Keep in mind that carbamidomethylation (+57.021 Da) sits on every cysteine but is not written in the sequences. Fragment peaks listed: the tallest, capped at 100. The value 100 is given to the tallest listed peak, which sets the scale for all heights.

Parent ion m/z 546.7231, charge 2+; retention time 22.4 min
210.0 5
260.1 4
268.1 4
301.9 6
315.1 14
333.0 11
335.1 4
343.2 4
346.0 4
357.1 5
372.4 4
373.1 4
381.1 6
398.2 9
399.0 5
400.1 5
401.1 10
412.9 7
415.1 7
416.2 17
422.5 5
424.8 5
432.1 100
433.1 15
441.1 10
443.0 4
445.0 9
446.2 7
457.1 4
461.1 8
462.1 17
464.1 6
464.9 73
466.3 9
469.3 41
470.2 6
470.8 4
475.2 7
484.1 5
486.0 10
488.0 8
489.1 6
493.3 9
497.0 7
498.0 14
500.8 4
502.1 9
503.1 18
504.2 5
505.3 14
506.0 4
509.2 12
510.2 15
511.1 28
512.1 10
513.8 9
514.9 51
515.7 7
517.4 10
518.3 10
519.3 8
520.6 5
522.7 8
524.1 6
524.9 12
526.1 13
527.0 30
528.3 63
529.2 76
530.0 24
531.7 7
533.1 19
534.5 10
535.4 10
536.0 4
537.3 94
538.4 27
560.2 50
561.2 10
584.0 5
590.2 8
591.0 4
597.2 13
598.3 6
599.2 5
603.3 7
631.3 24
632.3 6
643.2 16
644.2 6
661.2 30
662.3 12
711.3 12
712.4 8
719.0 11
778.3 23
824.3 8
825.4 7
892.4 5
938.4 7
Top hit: GPCM[Oxidation]AGAPCR - confident, 99%
Molecular formula: C41H69N15O14S3; Calculated mass: 1091.4311 Da; Share of listed intensity explained: 34%; Cleavages seen: 8 of 9; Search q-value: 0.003; Precursor neutral mass: 1091.432 Da; Order taken from the database: C9-R10
What each peak is:
b3+: 315.1
y2+: 335.1
y3+: 432.1
y3+ M+1: 433.1
b4+: 462.1
y4+: 503.1
y4+ M+1: 504.2
y9++: 518.3
b5+: 533.1
precursor-H2O++: 537.3
y5+: 560.2
y5+ M+1: 561.2
b6+: 590.2
b6+ M+1: 591.0
y6+: 631.3
y6+ M+1: 632.3
b7-H2O+: 643.2
b7-H2O+ M+1: 644.2
b7+: 661.2
b7+ M+1: 662.3
y7+: 778.3
y8+: 938.4

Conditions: Protein digestion was performed with trypsin. Frag. method: CID. Fragment masses are of low resolution, good to about 0.5 m/z.